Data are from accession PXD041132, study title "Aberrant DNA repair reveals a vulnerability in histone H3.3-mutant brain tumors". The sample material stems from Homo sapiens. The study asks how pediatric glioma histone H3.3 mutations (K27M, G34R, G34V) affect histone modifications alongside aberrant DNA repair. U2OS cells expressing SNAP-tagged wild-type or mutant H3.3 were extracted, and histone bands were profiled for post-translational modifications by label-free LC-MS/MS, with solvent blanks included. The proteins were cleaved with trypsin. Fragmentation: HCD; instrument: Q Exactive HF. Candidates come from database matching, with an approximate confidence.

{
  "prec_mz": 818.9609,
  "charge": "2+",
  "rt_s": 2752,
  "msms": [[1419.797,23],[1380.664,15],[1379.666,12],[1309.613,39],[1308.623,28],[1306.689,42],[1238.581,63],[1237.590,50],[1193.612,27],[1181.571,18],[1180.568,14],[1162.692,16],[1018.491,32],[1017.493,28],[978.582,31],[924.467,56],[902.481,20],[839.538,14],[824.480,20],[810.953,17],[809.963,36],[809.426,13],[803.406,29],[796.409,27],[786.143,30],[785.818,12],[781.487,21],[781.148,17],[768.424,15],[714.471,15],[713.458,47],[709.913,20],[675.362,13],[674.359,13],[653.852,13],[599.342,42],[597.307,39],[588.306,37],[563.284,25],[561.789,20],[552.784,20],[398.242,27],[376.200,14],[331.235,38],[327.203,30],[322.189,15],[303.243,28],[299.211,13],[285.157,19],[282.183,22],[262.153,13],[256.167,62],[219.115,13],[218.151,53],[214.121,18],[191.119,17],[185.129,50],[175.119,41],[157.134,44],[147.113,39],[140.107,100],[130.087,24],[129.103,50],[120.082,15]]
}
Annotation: 147.113 y1 +K, 218.151 y2 +A, 331.235 y3 +I, 713.458 y7, 978.582 y9 +HQ, 1162.692 y10 +K[Propionyl], 709.913 y13(2+) +GQA, 219.115 b2 +AF, 796.409 b7, 924.467 b8 +Q, 561.789 b10(2+) +PT, 1193.612 b11 +A, 597.307 b11(2+), 1306.689 b12 +I, 653.852 b12(2+), 1419.797 b13 +I, 129.103 y1-18, 130.087 y1-17, 824.480 y8-17, 552.784 b10-18(2+), 588.306 b11-18(2+), 191.119 a2, 809.963 parent-18(2+), 120.082 imm F
Top hit: AFGQAK[Propionyl]HQPTAIIAK (confidence 70%)
Precursor neutral mass: 1635.907 Da